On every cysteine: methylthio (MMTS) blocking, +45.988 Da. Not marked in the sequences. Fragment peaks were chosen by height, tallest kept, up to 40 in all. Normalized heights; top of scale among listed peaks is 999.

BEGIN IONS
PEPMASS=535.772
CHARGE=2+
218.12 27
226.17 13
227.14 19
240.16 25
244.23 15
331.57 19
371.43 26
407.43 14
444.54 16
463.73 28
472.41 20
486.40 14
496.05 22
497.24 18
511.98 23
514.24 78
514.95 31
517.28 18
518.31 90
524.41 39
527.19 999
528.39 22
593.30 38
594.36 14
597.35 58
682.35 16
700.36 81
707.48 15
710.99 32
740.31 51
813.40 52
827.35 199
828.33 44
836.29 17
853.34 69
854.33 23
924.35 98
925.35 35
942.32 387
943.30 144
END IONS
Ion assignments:
- 218.12: y(2)
- 593.30: y(5)
- 827.35: y(7)
- 942.32: y(8)
- 853.34: b(7)
- 924.35: b(8)
- 527.19: precursor-H2O^2+
- 594.36: y(5) isotope
- 828.33: y(7) isotope
- 854.33: b(7) isotope
- 943.30: y(8) isotope
Shortlist:
1. KDSFCLIAK (85%)
2. KDSFCLLAK (10%)
The sequence fits with Ile and with Leu.
Modified residues: only the fixed ones
Formula: C47H79N11O13S2
Theoretical neutral mass: 1069.5300 Da
Explained intensity: 69%
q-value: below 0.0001
Observed mass: 1069.529 Da
Stretches of unproven order: S3-F4, C5-I7

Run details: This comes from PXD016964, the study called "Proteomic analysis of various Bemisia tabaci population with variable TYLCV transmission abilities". Species sampled: Bemisia tabaci. Sample conditions: material: whole adult insects; medium: cotton seedlings. Protein cleavage by trypsin. Which instrument? LTQ Orbitrap Velos. Low-resolution MS/MS; allow 0.5 m/z on fragment masses.